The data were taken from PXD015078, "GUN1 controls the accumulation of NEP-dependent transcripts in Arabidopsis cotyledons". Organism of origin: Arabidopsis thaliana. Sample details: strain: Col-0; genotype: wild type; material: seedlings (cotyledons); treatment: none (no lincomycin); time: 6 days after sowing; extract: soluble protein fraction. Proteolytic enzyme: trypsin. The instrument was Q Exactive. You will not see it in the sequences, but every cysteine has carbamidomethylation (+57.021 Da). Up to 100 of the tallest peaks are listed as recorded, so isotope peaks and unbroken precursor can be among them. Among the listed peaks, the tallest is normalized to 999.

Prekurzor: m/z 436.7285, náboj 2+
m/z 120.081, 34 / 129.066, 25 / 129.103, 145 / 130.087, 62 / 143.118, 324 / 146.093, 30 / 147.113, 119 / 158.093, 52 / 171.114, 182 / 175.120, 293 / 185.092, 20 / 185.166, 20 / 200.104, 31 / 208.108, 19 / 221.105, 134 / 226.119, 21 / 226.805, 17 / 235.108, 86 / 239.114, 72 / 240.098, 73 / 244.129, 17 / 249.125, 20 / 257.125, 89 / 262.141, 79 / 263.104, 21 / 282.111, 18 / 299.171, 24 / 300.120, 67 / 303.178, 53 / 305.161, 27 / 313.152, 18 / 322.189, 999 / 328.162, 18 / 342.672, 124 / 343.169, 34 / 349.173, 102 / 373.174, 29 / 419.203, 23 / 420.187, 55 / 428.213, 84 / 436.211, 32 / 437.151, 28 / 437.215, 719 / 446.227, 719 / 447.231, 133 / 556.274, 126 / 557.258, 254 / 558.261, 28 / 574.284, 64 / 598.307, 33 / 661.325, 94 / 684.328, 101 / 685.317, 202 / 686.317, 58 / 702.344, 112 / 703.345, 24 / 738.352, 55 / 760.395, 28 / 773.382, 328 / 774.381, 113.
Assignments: 147.113 is y1+ +K | 262.141 is y2+ +D | 349.173 is y3+ +S | 446.227 is y4+ +P | 574.284 is y5+ +Q | 702.344 is y6+ +Q | 773.382 is y7+ +A | 171.114 is b2+ +VA | 299.171 is b3+ +Q | 129.103 is y1-H2O+ | 130.087 is y1-NH3+ | 244.129 is y2-H2O+ | 556.274 is y5-H2O+ | 557.258 is y5-NH3+ | 684.328 is y6-H2O+ | 685.317 is y6-NH3+ | 342.672 is y6-H2O++ | 143.118 is a2+ | 428.213 is parent-NH3++ | 185.092 is internal PS | 200.104 is internal AQ | 226.119 is internal QP | 257.125 is internal QQ | 282.111 is internal PSD-H2O | 300.120 is internal PSD | 313.152 is internal QPS | 328.162 is internal AQQ | 447.231 is y4+ 13C | 558.261 is y5-NH3+ 13C | 686.317 is y6-NH3+ 13C | 703.345 is y6+ 13C | 774.381 is y7+ 13C
Peptide matches:
1. VAQQPSDK (99%)
Molecular formula: C36H61N11O14 | Calculated mass: 871.4399 Da | Explained intensity: 55% | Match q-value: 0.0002 | Neutral mass: 871.442 Da | Order taken from the database: none